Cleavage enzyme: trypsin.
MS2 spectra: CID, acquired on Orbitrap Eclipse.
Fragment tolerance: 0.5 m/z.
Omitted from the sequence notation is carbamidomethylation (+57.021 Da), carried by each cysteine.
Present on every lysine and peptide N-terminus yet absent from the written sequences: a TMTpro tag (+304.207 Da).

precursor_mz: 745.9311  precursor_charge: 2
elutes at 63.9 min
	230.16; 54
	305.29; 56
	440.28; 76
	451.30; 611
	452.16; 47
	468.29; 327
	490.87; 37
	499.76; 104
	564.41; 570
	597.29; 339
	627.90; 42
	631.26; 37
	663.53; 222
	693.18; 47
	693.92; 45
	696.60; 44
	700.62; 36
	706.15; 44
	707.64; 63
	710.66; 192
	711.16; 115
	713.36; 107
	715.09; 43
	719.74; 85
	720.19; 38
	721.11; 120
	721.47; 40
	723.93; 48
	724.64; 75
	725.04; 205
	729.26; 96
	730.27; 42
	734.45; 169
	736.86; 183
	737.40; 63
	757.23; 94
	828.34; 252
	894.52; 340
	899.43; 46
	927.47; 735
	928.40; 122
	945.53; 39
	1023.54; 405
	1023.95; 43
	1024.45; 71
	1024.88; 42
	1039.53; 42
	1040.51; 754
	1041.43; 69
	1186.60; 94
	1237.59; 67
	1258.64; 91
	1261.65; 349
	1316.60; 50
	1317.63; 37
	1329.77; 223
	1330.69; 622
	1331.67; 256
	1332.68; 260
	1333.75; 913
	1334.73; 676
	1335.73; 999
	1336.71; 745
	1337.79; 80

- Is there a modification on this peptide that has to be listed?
  None to report.

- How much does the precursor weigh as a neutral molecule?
  1489.848 Da. Working: subtract the proton mass 1.00728 from the m/z, then multiply by 2.

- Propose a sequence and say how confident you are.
  YECAVLK
Reliability: near certain

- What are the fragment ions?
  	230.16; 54 ?
	305.29; 56 ?
	440.28; 76 a1
	451.30; 611 y1
	452.16; 47 y1 13C
	468.29; 327 b1
	490.87; 37 ?
	499.76; 104 ?
	564.41; 570 y2
	597.29; 339 b2
	627.90; 42 ?
	631.26; 37 ?
	663.53; 222 y3
	693.18; 47 ?
	693.92; 45 ?
	696.60; 44 ?
	700.62; 36 ?
	706.15; 44 ?
	707.64; 63 ?
	710.66; 192 ?
	711.16; 115 ?
	713.36; 107 ?
	715.09; 43 ?
	719.74; 85 ?
	720.19; 38 ?
	721.11; 120 ?
	721.47; 40 ?
	723.93; 48 ?
	724.64; 75 ?
	725.04; 205 ?
	729.26; 96 a3
	730.27; 42 ?
	734.45; 169 y4
	736.86; 183 parent-H2O²⁺
	737.40; 63 ?
	757.23; 94 b3
	828.34; 252 b4
	894.52; 340 y5
	899.43; 46 a5
	927.47; 735 b5
	928.40; 122 b5 13C
	945.53; 39 ?
	1023.54; 405 y6
	1023.95; 43 ?
	1024.45; 71 ?
	1024.88; 42 ?
	1039.53; 42 ?
	1040.51; 754 b6
	1041.43; 69 b6 13C
	1186.60; 94 ?
	1237.59; 67 ?
	1258.64; 91 ?
	1261.65; 349 ?
	1316.60; 50 ?
	1317.63; 37 ?
	1329.77; 223 ?
	1330.69; 622 ?
	1331.67; 256 ?
	1332.68; 260 ?
	1333.75; 913 ?
	1334.73; 676 ?
	1335.73; 999 ?
	1336.71; 745 ?
	1337.79; 80 ?

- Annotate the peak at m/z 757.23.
  Peak at m/z 757.23, assigned b3: the first 3 residues (YEC), charge 1+.

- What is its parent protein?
  Deoxyguanosinetriphosphate triphosphohydrolase-like protein (KY5_2527c, A0A291Q7R7), residues 350 to 356.

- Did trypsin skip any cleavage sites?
  Count: 0.